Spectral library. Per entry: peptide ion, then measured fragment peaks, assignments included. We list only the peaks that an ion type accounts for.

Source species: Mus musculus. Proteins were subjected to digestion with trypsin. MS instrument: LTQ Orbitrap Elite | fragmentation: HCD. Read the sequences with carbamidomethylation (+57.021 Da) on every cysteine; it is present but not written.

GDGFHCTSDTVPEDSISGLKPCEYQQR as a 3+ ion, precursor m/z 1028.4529
110.071   20% imm. H
120.081   6% imm. F
175.119   13% y1
199.107   5% int. PE-CO
227.102   9% int. PE
258.090   7% int. PC
286.104   7% int. TSD-H2O
298.099   6% int. HC
304.115   6% int. TSD
342.130   30% int. PED
387.134   10% int. PCE
429.163   19% int. PEDS
486.210   19% a5
514.205   18% b5
550.199   8% int. PCEY
554.763   6% y8++
594.296   11% y4
646.241   5% a6
674.237   8% b6
723.344   7% y5
883.383   6% y6
963.400   10% y7-NH3
977.339   5% b9
980.425   100% y7
1060.383   14% b10-H2O
1078.397   12% b10
1108.519   15% y8
1159.454   12% b11-H2O
1177.461   16% b11
1221.606   5% y9
1278.627   19% y10
1365.657   29% y11
1565.767   9% y13
1906.893   11% y16
Confidence: almost certain, 99%

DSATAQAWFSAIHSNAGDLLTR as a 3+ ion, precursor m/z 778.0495
110.071   14% imm. H
120.081   32% imm. F
175.119   22% y1
185.056   30% b2-H2O
200.103   21% int. AQ
256.092   45% b3-H2O
258.125   15% int. AW
274.101   18% b3
357.140   24% b4-H2O
502.336   34% y4
542.277   19% y10++
751.387   28% y14++
844.416   24% y15++
844.917   35% y15++ iso1
859.450   21% y8
879.948   23% y16++
946.500   65% y9
1083.554   100% y10
1196.638   23% y11
1354.714   20% y13
1501.788   25% y14
Confidence: almost certain, 99%

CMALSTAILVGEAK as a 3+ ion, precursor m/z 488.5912
129.102   32% y1-H2O
130.086   27% y1-NH3
133.043   20% a1
147.113   24% y1
185.130   12% int. AL
200.139   16% y2-H2O
218.150   75% y2
264.085   19% a2
286.140   21% int. VGE
292.077   30% b2
329.182   15% y3-H2O
363.116   70% b3
404.215   100% y4
476.200   24% b4
503.283   93% y5
616.367   92% y6
729.456   26% y7
Confidence: almost certain, 99%

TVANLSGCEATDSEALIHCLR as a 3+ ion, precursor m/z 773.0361
110.071   10% imm. H
133.043   21% imm. C(cam)
173.128   100% a2
175.119   19% y1
186.087   35% int. AN
200.139   11% int. NL-CO
201.123   59% b2
218.059   10% int. GC
228.134   13% int. NL
271.174   8% y2-NH3
272.159   15% b3
290.079   13% int. CE
386.203   11% b4
448.234   27% y3
499.282   8% b5
585.293   71% y4
693.340   13% y12++
698.376   29% y5
811.460   16% y6
882.496   26% y7
1011.548   15% y8
1098.569   33% y9
1213.597   24% y10
1314.645   33% y11
1385.678   20% y12
1731.777   10% y15
Confidence: almost certain, 99%

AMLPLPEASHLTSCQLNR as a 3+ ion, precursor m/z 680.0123
175.089   60% a2
175.118   11% y1
183.148   42% int. LP-CO
203.084   50% b2
211.145   27% int. LP
522.228   13% int. PEASH
756.866   100% y13++
777.358   16% y6
813.411   20% y14++
861.934   23% y15++
878.421   35% y7
991.487   32% y8
1215.596   18% y10
Confidence: almost certain, 99%